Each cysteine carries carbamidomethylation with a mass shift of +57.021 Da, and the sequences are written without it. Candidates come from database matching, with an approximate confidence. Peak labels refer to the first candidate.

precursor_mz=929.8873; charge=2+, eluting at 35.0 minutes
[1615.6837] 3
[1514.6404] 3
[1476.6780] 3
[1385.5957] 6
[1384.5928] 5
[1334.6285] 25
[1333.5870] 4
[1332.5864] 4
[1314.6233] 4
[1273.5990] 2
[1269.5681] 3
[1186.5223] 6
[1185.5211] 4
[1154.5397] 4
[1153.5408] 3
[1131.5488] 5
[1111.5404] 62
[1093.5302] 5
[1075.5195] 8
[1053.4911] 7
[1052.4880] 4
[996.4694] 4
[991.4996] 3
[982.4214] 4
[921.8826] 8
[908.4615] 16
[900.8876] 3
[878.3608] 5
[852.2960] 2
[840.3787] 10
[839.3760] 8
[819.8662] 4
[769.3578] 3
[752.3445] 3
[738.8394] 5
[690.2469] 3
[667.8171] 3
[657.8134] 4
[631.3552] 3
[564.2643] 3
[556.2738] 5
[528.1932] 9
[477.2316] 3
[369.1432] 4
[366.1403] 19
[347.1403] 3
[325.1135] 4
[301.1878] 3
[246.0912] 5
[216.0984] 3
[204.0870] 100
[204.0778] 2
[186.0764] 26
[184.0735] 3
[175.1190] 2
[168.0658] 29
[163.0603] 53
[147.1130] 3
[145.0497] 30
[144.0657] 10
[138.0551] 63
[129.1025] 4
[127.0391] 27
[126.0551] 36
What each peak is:
129.1025  y1-H2O
147.1130  y1
246.0912  b2
347.1403  b3
477.2316  y4
564.2643  y5
752.3445  y7
839.3760  y8
1052.4880  y11
1153.5408  y12
Likeliest peptide: MNTEDDTGGVSSTSSNEK
Certainty: good, 90%
Mods: none; Formula: C70H115N21O36S; Matched intensity: 6%; Cleavages seen: 9 of 17; Species: Bombyx mori

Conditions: Material from Bombyx mori was analysed. Recorded for this sample: extract: HILIC glycopeptide enrichment, trypsin in-solution digest. Proteins were cut into peptides with trypsin. Instrument and fragmentation method: Q Exactive HF, HCD.